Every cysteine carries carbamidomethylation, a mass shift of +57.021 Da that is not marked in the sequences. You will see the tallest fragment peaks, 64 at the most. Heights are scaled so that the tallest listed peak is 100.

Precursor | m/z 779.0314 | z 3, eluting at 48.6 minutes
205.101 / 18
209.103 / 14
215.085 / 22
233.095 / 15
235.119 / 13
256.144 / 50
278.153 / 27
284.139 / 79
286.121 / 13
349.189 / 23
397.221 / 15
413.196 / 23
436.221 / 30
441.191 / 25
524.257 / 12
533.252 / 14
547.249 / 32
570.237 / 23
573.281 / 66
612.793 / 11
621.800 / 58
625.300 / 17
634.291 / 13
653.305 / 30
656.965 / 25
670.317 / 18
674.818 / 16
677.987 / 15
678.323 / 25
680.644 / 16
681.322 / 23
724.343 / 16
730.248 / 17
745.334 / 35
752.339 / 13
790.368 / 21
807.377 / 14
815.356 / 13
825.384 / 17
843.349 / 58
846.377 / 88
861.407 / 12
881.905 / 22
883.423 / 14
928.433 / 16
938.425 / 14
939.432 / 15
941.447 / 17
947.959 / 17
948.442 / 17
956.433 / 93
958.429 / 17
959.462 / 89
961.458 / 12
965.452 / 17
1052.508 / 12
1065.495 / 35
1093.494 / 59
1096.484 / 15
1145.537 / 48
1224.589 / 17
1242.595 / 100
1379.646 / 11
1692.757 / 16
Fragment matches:
278.153 → y2 +MK
349.189 → y3 +A
436.221 → y4 +S
573.281 → y5 +H
745.334 → y7 +GD
846.377 → y8 +T
959.462 → y9 +L
1145.537 → y10 +W
1242.595 → y11 +P
621.800 → y11 2+
1379.646 → y12 +H
883.423 → y15 2+ +CLL
947.959 → y16 2+ +E
677.987 → y17 3+ +H
233.095 → b2 +MT
441.191 → b4 +AH
570.237 → b5 +E
843.349 → b7 +CL
956.433 → b8 +L
1093.494 → b9 +H
547.249 → b9 2+
881.905 → b15 2+
941.447 → y9-H2O
1224.589 → y11-H2O
612.793 → y11-H2O 2+
681.322 → y12-H2O 2+
939.432 → y16-NH3 2+
215.085 → b2-H2O
286.121 → b3-H2O
938.425 → b8-H2O
205.101 → a2
413.196 → a4
815.356 → a7
928.433 → a8
1065.495 → a9
209.103 → internal-AH
235.119 → internal-HP
256.144 → internal-PW-CO
284.139 → internal-PW
397.221 → internal-PWL
670.317 → internal-PWLTGD
678.323 → y17 3+ iso1
Best hit: MTAHECLLHPWLTGDHSAMK
How sure: firm
Runners-up: nothing close
Modifications: only the fixed ones
Elemental formula: C101H155N29O29S3
Calculated monoisotopic mass: 2334.0708 Da
Error: +0.7 ppm
Intensity explained: 80%
Backbone bonds with an ion: 15 of 19
Source protein: Bent, isoform F (bt, D1YSG0)
Position in protein: 8233-8252
Neutral mass: 2334.072 Da
Order not shown by the fragments: M1-T2, C6-L7, G14-D15, M19-K20

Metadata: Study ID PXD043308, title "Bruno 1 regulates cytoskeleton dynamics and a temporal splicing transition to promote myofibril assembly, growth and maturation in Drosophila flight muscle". Derived from Drosophila melanogaster. Dissected flight muscle (30 flies per sample) processed with iST kit (trypsin); peptides separated on 25 cm C18 nanoLC column, 100 min gradient; Q Exactive HF, data-dependent top-10 acquisition, label-free. Sample details: material: flight muscle. The protease used was trypsin. Mass spectrometer: Q Exactive HF. Fragmentation method: HCD.